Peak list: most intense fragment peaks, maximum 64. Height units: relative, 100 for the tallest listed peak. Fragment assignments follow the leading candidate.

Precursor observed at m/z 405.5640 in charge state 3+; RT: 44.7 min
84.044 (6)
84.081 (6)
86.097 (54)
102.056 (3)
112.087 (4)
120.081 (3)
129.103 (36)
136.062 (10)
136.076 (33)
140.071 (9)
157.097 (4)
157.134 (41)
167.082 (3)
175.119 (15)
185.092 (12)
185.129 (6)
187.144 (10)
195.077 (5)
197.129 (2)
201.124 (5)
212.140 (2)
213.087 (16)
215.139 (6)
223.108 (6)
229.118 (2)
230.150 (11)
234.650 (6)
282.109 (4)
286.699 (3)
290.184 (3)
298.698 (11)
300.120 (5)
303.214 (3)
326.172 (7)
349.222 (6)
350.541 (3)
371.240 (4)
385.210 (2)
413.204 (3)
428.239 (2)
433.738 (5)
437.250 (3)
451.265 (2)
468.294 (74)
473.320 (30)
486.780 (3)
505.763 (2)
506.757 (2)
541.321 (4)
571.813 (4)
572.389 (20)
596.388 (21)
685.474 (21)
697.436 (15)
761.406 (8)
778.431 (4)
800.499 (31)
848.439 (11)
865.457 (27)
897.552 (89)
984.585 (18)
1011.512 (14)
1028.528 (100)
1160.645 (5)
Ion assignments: 175.12 y1, 303.21 y2, 473.32 y4, 572.39 y5, 286.70 y5^2, 685.47 y6, 800.50 y7, 897.55 y8, 984.59 y9, 213.09 b2-18, 300.12 b3-18, 102.06 a1, 326.17 internal-PDL, 385.21 internal-DLVG, 413.20 internal-SPDL, 84.04 imm E-18, 84.08 imm K-17, 86.10 imm L/I, 112.09 imm R-17
Likeliest peptide: ETSPDLVGIKR, 0.99
Modifications: none | Molecular formula: C52H91N15O18 | Error: +2.9 ppm | Explained intensity: 38% | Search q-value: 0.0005 | Neutral mass: 1213.670 Da

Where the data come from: Sampled organism(s): Homo sapiens. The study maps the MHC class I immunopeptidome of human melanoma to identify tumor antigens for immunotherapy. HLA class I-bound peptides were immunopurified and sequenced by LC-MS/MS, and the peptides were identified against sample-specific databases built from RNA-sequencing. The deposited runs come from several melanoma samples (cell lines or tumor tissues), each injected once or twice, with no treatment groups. Recorded for this sample: extract: MHC class I immunoprecipitated peptides. The peptides under study were measured in the absence of a protease digestion step. The spectra were recorded on orbitrap.